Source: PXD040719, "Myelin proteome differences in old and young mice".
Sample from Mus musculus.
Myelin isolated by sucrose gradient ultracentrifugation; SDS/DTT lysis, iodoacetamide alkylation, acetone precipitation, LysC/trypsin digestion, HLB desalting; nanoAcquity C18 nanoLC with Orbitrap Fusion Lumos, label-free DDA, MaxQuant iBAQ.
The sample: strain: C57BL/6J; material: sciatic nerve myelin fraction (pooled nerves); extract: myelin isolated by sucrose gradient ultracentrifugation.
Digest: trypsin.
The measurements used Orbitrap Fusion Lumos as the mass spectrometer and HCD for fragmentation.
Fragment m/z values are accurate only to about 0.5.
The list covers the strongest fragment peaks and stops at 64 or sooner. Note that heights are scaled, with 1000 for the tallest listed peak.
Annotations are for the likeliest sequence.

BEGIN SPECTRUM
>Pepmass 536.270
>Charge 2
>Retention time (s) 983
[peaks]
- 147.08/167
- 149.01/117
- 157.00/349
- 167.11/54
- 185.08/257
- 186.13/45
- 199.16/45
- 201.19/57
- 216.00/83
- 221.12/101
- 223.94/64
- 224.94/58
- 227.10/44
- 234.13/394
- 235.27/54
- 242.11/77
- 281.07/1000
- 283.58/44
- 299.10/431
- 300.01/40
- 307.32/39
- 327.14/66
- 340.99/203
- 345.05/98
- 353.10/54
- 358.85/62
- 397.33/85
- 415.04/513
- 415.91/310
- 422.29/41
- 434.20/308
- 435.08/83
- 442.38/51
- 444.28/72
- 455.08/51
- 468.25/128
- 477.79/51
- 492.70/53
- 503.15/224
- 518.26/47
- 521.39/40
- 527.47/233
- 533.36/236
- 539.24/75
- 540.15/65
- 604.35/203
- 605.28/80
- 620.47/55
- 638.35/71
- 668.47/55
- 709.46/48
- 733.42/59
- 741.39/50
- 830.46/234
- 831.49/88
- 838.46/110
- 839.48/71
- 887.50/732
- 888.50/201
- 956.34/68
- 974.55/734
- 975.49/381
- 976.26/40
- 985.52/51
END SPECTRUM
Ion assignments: 147.08 [y1] | 234.13 [y2] | 434.20 [y4] | 533.36 [y5] | 604.35 [y6] | 733.42 [y7] | 830.46 [y8] | 887.50 [y9] | 444.28 [y9^2] | 974.55 [y10] | 185.08 [b2] | 242.11 [b3] | 468.25 [b5] | 539.24 [b6] | 638.35 [b7] | 709.46 [b8] | 838.46 [b9] | 167.11 [b2-H2O] | 521.39 [b6-H2O] | 620.47 [b7-H2O] | 157.00 [a2] | 527.47 [p-H2O^2] | 435.08 [y4+i] | 605.28 [y6+i] | 831.49 [y8+i] | 839.48 [b9+i] | 888.50 [y9+i] | 975.49 [y10+i]
Candidate: PSGPEAVAESK
Reliability: 99%
Not ruled out: nothing close
Chemical formula: C45H74N12O18
Monoisotopic mass: 1070.5244 Da
Protein: Periaxin (Prx, O55103)
Residues: 405-415
Measured neutral mass: 1070.525 Da
Residues whose order the peaks leave open: none